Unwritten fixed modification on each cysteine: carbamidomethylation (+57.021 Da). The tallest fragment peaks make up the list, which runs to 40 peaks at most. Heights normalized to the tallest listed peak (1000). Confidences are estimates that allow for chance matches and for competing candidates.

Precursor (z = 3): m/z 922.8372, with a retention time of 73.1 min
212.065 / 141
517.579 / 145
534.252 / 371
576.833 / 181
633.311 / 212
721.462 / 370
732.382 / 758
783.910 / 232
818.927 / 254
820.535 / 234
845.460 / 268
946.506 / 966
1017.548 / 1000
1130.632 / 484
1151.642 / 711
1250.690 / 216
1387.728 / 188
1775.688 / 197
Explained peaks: 633.31 = y_5, 721.46 = b_7, 732.38 = y_6, 818.93 = b_16++, 820.54 = b_8, 845.46 = y_7, 946.51 = y_8, 1017.55 = y_9, 1130.63 = y_10, 1151.64 = b_11, 1250.69 = b_12, 1387.73 = y_13
Possible peptides:
- AGRPLLIVSEDVEGEALATLVVNNMR (confidence 0.90)
Modifications: none
Molecular formula: C119H204N34O39S
Theoretical neutral mass: 2765.4746 Da
Error: +5.5 ppm
Bonds covered: 11 of 25
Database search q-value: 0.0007

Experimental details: Peptides were generated by digestion with trypsin. Data acquired on Q Exactive.